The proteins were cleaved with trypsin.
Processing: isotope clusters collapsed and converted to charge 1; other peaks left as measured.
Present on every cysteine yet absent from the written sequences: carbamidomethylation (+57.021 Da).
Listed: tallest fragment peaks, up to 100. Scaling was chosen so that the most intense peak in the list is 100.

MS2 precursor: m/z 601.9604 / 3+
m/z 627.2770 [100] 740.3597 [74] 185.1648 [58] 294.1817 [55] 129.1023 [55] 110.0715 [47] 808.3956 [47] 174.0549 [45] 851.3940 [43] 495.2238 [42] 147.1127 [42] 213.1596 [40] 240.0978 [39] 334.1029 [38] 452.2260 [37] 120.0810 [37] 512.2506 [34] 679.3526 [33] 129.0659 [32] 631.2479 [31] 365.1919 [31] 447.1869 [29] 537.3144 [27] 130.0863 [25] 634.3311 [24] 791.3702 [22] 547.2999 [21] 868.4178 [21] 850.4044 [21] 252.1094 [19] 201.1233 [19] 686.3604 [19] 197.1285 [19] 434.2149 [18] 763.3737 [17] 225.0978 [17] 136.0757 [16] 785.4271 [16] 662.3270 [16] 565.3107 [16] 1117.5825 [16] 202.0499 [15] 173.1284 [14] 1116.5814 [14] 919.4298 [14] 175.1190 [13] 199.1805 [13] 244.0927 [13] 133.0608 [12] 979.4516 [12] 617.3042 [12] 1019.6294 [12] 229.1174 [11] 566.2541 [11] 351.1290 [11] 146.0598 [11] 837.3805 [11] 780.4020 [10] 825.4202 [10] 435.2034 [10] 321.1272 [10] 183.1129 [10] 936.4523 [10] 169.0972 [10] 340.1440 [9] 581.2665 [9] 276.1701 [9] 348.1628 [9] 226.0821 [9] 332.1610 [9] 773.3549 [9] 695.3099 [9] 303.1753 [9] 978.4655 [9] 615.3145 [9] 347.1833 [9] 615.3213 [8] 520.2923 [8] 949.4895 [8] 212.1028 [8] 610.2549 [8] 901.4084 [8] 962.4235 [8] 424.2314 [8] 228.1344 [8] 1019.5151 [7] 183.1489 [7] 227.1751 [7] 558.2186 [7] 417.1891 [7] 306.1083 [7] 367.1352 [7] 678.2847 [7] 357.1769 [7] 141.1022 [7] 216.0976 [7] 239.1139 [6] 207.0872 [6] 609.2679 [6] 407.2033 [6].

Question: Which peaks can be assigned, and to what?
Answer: y1 147.11, y2 294.18, y3 512.25, y4 627.28, y5 740.36, y6 868.42, b2 228.13, b3 365.19, b4 452.23, b5 565.31, b6 679.35, b7 808.40, b8 936.45, y1-18 129.10, y1-17 130.09, y2-18 276.17, y3-17 495.22, y4-18 609.27, y4-17 610.25, y6-18 850.40, y6-17 851.39, y7-18 978.47, y7-17 979.45, y13-17^2+ 837.38, b3-18 347.18, b3-17 348.16, b4-18 434.21, b4-17 435.20, b5-18 547.30, b6-17 662.33, b7-17 791.37, b8-17 919.43, a4 424.23, a5 537.31, a7 780.40, internal-SL-28 173.13, internal-SL-18 183.11, internal-SL 201.12, internal-HS-18 207.09, internal-NE-28 216.10, internal-HS 225.10, internal-NE-18 226.08, internal-ID 229.12, internal-NE 244.09, internal-NH 252.11, internal-DW(diox)-28 306.11, internal-DW(diox) 334.10, internal-LNE 357.18, internal-IDW(diox) 447.19, immonium H 110.07, immonium F 120.08

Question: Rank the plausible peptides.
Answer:
* LNHSLNEQQIDW(diox)FK - probable

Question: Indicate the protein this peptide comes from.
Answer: Aconitate hydratase, mitochondrial (LOC118264042, A0A9R0CX38, Spodoptera frugiperda), residues 760 to 773.